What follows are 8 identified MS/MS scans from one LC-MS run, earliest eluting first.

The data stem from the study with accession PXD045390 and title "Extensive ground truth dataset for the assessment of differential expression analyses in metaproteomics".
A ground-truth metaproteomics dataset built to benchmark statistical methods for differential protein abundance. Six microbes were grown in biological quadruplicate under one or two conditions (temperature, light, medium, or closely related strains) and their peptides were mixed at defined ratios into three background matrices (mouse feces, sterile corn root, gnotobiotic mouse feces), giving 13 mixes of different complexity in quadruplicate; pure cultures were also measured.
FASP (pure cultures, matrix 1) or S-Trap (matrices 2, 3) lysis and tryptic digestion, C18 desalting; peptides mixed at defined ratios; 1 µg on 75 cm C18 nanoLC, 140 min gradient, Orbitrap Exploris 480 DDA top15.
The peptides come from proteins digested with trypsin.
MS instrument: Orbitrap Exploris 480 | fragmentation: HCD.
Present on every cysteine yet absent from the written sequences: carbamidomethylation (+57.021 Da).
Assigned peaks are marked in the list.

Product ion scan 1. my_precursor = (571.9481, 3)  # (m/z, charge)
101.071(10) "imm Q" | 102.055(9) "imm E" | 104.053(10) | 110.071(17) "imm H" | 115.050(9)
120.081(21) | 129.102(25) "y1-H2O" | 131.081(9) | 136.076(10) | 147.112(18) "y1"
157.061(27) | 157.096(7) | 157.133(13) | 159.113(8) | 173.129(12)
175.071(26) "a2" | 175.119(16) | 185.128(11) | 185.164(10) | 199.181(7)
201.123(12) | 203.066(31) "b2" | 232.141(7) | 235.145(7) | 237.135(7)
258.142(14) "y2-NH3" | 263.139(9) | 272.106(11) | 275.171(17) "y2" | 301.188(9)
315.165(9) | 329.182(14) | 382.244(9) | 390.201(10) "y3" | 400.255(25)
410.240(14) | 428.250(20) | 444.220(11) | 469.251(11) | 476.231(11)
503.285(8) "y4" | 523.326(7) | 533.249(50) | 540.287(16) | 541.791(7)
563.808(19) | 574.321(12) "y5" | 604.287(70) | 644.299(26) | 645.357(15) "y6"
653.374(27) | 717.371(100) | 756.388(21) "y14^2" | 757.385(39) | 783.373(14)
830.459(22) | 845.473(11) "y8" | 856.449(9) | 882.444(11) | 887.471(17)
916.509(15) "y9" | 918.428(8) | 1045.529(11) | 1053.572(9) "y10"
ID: SDTEEVHASIAAIDQK 99%
Molecular formula: C71H116N20O29
Calculated mass: 1712.8217 Da
Further peaks fit a co-eluting peptide: VGTGIIAGGPM(+15.99)R, charge 2, m/z 572.81; its peaks: 157.10 [b2], 175.12 [y1], 315.17 [b4], 428.25 [b5], 476.23 [y4], 533.25 [y5], 604.29 [y6], 717.37 [y7], 830.46 [y8], 887.47 [y9]

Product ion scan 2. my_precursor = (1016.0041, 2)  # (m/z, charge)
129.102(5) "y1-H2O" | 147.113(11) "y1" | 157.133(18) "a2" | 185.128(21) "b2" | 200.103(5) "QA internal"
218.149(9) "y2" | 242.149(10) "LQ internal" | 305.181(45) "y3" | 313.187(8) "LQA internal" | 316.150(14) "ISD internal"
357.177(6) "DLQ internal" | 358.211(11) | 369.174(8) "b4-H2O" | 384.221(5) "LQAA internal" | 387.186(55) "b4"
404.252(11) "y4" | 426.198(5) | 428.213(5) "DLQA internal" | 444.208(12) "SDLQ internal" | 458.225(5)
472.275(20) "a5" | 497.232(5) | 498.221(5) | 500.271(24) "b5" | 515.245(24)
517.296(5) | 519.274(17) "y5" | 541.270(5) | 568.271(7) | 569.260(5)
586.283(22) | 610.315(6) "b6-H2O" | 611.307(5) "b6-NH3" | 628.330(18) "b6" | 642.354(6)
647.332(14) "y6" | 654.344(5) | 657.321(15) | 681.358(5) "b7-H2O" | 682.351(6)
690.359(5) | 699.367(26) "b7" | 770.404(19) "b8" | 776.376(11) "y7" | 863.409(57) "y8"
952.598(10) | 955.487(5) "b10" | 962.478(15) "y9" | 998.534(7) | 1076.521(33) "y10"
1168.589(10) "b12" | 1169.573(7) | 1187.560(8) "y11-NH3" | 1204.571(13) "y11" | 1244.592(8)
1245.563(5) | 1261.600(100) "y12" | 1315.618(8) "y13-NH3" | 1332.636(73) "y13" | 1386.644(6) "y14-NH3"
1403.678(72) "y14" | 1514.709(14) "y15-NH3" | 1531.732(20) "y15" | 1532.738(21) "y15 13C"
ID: AISDLQAAGQNVSEQDVSAK 99%
Molecular formula: C83H139N25O34
Calculated mass: 2029.9916 Da

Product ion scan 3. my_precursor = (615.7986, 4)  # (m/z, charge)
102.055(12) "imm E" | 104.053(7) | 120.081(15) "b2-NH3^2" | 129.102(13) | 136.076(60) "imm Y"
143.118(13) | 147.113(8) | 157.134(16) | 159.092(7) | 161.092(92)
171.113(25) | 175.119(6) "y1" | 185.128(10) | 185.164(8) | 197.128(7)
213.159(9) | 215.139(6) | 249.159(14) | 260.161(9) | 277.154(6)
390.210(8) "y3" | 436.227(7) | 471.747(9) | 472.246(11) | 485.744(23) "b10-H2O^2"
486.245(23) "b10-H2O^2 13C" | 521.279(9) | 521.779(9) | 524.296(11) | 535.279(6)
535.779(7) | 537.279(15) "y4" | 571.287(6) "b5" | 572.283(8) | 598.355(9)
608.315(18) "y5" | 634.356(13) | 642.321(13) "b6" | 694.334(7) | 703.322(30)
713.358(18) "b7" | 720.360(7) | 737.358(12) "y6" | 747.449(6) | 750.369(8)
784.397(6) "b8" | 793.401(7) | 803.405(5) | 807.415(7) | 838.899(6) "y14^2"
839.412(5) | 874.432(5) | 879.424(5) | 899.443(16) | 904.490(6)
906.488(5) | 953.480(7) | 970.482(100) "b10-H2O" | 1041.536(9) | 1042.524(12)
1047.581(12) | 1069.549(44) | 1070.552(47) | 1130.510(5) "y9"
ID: VRADEAAAGFDKVETYEAFQSR 90%
Molecular formula: C107H162N30O37
Calculated mass: 2459.1717 Da

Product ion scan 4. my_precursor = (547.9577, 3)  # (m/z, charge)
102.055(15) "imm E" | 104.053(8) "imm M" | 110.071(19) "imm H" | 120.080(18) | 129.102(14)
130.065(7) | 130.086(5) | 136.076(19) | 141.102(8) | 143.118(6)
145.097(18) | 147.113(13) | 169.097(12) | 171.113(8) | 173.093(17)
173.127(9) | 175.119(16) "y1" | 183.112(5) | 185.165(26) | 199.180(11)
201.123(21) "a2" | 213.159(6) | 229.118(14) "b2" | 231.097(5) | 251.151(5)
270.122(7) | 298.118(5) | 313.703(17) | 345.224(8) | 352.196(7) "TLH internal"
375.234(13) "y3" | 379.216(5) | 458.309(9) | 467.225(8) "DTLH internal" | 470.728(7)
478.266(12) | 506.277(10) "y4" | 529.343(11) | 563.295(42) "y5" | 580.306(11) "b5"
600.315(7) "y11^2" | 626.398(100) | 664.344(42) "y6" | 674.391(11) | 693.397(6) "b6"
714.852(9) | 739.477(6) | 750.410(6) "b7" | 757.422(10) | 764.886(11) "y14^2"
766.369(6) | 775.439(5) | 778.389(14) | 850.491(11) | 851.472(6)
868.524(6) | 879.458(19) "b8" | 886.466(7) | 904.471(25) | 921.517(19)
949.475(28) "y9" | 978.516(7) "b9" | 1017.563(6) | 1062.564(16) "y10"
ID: IDTLHIGEVTGMSIR 99%
Molecular formula: C70H120N20O23S
Calculated mass: 1640.8556 Da
Further peaks fit a co-eluting peptide: KYSVPVTELPALAVR, charge 3, m/z 548.32; its peaks: 345.22 [y3], 458.31 [y4], 478.27 [b4], 529.34 [y5], 626.40 [y6], 739.48 [y7], 775.44 [b7], 868.52 [y8], 904.47 [b8], 1017.56 [b9]

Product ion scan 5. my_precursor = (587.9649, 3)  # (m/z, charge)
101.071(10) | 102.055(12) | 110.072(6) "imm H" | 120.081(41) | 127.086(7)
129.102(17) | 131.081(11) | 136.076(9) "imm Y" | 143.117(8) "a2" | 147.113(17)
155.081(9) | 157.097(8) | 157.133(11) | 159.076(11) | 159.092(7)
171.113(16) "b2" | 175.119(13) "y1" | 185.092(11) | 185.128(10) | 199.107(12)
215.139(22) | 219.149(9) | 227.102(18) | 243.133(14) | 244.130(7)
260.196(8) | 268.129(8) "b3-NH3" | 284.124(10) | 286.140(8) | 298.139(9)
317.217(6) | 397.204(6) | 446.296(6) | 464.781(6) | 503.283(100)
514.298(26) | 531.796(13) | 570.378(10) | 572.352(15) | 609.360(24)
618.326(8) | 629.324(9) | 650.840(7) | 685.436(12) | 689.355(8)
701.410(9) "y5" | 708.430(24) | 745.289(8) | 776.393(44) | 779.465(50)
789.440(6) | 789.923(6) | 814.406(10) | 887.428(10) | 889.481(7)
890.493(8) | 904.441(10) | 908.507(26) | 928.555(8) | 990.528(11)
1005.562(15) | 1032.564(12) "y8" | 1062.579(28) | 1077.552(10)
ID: IGNDCAVTMVHLIYR 90%
Molecular formula: C76H124N22O22S2
Calculated mass: 1760.8702 Da
Further peaks fit a co-eluting peptide: LGPEAVYSVLK, charge 2, m/z 588.34; its peaks: 147.11 [y1], 260.20 [y2], 446.30 [y4], 609.36 [y5], 708.43 [y6], 779.47 [y7], 908.51 [y8], 1005.56 [y9], 1062.58 [y10]

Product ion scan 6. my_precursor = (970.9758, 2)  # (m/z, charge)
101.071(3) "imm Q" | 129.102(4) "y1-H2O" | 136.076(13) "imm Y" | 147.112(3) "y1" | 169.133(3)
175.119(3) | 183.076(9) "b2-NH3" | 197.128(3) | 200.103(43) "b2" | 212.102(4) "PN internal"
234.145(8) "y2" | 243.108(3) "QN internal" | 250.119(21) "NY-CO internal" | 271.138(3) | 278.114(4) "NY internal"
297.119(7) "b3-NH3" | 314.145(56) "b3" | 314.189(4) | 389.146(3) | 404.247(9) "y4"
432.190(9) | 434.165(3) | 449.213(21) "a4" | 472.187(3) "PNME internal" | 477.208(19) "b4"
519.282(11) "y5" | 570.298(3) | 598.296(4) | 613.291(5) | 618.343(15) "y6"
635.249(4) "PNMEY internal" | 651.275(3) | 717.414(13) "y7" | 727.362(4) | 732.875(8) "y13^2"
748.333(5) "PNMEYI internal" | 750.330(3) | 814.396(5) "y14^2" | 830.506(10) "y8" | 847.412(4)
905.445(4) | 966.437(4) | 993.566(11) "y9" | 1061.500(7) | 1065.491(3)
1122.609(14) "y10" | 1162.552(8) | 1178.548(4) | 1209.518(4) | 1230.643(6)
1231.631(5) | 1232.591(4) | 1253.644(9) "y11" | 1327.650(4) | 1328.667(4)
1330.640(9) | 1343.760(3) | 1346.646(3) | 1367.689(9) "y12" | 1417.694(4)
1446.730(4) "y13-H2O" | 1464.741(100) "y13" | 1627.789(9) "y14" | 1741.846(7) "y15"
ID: AQNYPNMEYIVVDGLSK 99%
Molecular formula: C86H133N21O28S
Calculated mass: 1939.9350 Da

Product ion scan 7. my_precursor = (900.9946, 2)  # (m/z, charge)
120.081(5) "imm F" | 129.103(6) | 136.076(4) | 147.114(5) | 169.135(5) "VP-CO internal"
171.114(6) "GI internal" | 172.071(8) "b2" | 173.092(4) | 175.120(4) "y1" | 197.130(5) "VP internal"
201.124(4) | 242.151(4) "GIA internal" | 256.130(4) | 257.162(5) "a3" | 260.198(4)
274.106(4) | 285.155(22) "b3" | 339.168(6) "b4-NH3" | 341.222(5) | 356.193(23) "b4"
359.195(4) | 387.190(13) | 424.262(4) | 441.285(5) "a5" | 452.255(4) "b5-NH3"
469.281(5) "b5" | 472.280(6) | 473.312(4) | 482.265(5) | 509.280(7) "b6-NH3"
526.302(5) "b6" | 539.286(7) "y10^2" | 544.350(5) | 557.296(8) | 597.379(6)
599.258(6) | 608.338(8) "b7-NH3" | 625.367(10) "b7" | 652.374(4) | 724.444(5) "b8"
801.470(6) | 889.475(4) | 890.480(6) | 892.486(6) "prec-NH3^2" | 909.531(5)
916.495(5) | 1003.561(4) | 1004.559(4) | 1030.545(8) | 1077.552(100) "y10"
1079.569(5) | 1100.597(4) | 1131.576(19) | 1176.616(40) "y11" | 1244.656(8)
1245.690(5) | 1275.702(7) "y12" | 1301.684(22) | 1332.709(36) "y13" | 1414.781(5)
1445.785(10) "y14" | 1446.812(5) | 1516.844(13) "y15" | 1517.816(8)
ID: NGIALGVVPAGTMNLFAR 90%
Molecular formula: C80H133N23O22S
Calculated mass: 1799.9716 Da

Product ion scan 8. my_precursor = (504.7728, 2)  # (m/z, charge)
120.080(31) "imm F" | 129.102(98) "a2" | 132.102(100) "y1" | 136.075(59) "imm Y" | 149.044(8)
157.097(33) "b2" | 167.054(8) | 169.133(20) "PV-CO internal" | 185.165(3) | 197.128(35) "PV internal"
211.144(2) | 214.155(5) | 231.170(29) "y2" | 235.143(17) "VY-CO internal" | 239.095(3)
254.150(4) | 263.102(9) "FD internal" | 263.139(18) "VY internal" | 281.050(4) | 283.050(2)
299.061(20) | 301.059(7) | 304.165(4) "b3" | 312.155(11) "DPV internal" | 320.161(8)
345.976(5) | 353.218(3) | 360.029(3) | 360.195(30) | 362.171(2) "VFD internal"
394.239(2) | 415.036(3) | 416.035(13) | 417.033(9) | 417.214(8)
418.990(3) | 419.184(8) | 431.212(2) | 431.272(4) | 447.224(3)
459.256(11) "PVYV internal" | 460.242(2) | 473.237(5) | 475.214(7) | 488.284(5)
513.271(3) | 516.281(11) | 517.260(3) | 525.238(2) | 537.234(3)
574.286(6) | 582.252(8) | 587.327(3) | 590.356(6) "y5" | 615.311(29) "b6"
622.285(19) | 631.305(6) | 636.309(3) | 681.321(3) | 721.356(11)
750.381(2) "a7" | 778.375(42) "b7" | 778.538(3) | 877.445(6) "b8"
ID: GVFDPVYVI 99%
Molecular formula: C50H73N9O13
Calculated mass: 1007.5328 Da